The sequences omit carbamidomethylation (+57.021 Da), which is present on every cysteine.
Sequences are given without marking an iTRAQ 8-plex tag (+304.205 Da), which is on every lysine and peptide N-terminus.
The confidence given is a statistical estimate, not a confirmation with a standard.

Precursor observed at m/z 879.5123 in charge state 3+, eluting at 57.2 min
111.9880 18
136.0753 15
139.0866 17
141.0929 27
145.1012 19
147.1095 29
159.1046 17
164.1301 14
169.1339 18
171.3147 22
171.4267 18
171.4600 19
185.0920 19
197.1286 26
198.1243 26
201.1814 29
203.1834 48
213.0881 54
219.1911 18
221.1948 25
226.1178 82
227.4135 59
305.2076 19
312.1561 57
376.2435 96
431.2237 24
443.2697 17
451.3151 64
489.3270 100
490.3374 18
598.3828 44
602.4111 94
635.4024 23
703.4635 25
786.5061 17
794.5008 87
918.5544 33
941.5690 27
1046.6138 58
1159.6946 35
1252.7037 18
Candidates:
1. ALLTTNQLPQPDVFPVFK (99%)
Chemical formula: C110[13C]14H198N28[15N]2O32 | Precursor error: -1.8 ppm | Intensity explained: 58% | Bond coverage: 12 of 17 | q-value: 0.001 | Protein: Apoptosis antagonizing transcription factor (AATF, A0A8C2RTZ8) | Species: Capra hircus | Precursor neutral mass: 2635.515 Da | Order not fixed by the main ion series: T5-N6, P9-Q10, P11-V13, P15-V16
Fragment matches: 451.3151 y1+, 598.3828 y2+, 794.5008 y4+, 941.5690 y5+, 1252.7037 y8+, 376.2435 b1+, 489.3270 b2+, 602.4111 b3+, 703.4635 b4+, 918.5544 b6+, 1046.6138 b7+, 1159.6946 b8+, 786.5061 b5-H2O+, 169.1339 internal PV-CO, 197.1286 internal PV, 198.1243 internal PQ-CO, 226.1178 internal PQ

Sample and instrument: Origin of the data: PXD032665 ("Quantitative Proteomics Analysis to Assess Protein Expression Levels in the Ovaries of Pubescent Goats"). This sample is of Capra hircus origin. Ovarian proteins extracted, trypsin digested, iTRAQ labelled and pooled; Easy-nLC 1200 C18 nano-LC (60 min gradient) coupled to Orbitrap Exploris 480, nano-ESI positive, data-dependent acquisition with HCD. Recorded for this sample: strain: Anhui white goat; material: ovary; itraq mix: prepubertal and pubertal ovaries. The proteins had been digested by trypsin.